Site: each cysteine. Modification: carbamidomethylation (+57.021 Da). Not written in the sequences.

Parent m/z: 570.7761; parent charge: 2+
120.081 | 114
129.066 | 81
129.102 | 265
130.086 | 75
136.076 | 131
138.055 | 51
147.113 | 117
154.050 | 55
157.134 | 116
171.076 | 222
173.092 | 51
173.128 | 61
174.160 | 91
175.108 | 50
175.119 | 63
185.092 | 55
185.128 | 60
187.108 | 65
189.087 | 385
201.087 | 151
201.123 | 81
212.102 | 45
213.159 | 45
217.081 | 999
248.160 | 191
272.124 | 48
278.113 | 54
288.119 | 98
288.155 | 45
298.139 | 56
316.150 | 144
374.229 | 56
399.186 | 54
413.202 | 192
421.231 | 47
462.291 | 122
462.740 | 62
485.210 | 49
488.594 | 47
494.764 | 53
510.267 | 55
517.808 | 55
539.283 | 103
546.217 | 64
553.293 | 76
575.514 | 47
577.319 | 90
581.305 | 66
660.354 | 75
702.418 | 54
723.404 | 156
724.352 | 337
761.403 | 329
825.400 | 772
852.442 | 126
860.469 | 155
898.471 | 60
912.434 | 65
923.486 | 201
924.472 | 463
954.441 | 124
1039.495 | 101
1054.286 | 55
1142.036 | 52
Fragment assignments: 217.081 b2, 825.400 y7, 924.472 y8, 189.087 a2, 724.352 y6, 761.403 y7-64, 129.102 y1-18, 413.202 y7^2, 248.160 y2, 860.469 y8-64, 316.150 b3, 462.291 y4, 147.113 y1, 1039.495 y9, 577.319 y5, 201.123 int(VT), 660.354 y6-64, 130.086 y1-17, 546.217 b5-18, 462.740 y8^2, 173.128 int(VT-28), 298.139 b3-18, 399.186 b4-18, 288.155 a3
Matches:
#1 TDVTM[Oxidation]DTITK [very strong, 99%]
Modifications: oxidation on M5
Chemical formula: C46H81N11O20S
Precursor mass error: -0.3 ppm
Order not shown by the fragments: T7-I8

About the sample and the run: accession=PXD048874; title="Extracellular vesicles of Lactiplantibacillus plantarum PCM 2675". Sample conditions: organism: Lactiplantibacillus plantarum; strain: PCM 2675; material: extracellular vesicles; medium: MRS agar. Digestion of the proteins employed trypsin. The mass spectrometer used for acquisition was Q Exactive HF.